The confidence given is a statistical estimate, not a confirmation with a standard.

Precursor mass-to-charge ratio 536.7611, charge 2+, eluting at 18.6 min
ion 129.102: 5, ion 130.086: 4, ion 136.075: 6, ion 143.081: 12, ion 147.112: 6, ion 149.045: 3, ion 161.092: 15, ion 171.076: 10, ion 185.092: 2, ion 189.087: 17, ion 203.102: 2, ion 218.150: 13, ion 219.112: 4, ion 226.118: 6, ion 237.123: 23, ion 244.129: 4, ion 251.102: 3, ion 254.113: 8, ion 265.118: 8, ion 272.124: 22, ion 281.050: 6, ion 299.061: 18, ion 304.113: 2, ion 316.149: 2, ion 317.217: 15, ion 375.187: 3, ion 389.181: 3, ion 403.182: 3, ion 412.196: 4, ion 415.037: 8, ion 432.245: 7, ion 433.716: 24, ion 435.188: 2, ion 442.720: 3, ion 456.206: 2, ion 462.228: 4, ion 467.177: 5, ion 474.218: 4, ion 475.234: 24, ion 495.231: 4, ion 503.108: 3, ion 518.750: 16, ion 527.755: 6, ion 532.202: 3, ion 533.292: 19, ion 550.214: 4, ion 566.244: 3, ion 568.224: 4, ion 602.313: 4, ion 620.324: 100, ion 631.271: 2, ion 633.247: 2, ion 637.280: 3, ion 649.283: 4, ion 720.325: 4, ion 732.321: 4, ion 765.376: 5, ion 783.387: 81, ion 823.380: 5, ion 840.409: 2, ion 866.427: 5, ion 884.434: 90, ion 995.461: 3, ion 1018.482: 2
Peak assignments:
| m/z | ion |
|---|---|
| 147.112 | y1 +K |
| 218.150 | y2 +A |
| 317.217 | y3 +V |
| 432.245 | y4 +D |
| 533.292 | y5 +T |
| 620.324 | y6 +S |
| 783.387 | y7 +Y |
| 884.434 | y8 +T |
| 442.720 | y8++ |
| 189.087 | b2 +ST |
| 129.102 | y1-H2O |
| 130.086 | y1-NH3 |
| 602.313 | y6-H2O |
| 765.376 | y7-H2O |
| 866.427 | y8-H2O |
| 433.716 | y8-H2O++ |
| 171.076 | b2-H2O |
| 272.124 | b3-H2O |
| 435.188 | b4-H2O |
| 161.092 | a2 |
| 527.755 | prec-H2O++ |
| 185.092 | internal-TT-H2O |
| 203.102 | internal-TT |
| 237.123 | internal-TY-CO |
| 251.102 | internal-YS |
| 265.118 | internal-TY |
| 304.113 | internal-STD |
| 316.149 | internal-TDV |
| 403.182 | internal-STDV |
| 467.177 | internal-YSTD |
| 136.075 | Imm-Y |
ID: STTYSTDVAK
Assignment confidence: almost certain
Elemental formula: C45H73N11O19
Error: -0.7 ppm
Share of listed intensity explained: 74%
Bonds covered: 8 of 9
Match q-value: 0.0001
Observed mass: 1071.508 Da
Order taken from the database: S1-T2

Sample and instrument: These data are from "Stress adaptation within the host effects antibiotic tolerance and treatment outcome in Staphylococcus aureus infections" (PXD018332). Sample: Staphylococcus aureus. The study asks how host-mediated stress (acidic pH, neutrophils, murine abscesses) and antibiotic treatment promote antibiotic-tolerant persisters in Staphylococcus aureus. Proteomics of insoluble protein fractions was used to link protein aggregation with dormancy and regrowth. Sample conditions: extract: insoluble protein fraction, trypsin digest. The protein sample was treated with trypsin for digestion. Spectra from Q Exactive.